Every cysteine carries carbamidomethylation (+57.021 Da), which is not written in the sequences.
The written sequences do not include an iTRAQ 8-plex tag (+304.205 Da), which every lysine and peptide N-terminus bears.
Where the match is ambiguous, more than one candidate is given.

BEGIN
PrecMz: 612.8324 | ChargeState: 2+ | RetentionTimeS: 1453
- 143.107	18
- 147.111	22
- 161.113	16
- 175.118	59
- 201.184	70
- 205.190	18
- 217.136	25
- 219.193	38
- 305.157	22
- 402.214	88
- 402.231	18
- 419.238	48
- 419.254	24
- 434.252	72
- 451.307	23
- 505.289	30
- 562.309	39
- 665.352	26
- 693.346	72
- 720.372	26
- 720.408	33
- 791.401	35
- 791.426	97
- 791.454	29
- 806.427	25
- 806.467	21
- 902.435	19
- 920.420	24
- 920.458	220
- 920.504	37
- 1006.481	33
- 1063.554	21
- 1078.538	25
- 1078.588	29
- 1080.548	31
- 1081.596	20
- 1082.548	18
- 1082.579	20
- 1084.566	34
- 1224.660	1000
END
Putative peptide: EAGMIPFR 0.99
Mods: only the fixed ones; Molecular formula: C48[13C]7H89N14[15N]O14S; Theoretical neutral mass: 1223.6639 Da; Explained intensity: 62%
Assignments:
ion	m/z
y1 +R	175.12
y3 +PF	419.24
y7	791.43
b1 +E	434.25
b2 +A	505.29
b3 +G	562.31
b4 +M	693.35
b5 +I	806.43
y2-NH3	305.16
y3-NH3	402.21
a4	665.35
precursor	1224.66

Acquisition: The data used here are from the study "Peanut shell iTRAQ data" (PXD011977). The origin of the sample is Arachis hypogaea. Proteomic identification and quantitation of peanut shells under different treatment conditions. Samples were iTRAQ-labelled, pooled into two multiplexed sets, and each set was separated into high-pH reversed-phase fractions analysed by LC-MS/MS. The sample: run type: fraction series; material: shell; extract: high-pH reversed-phase peptide fraction; itraq channels: mixed treatment conditions. Digestion was done with trypsin. The peptides were measured on TripleTOF 5600.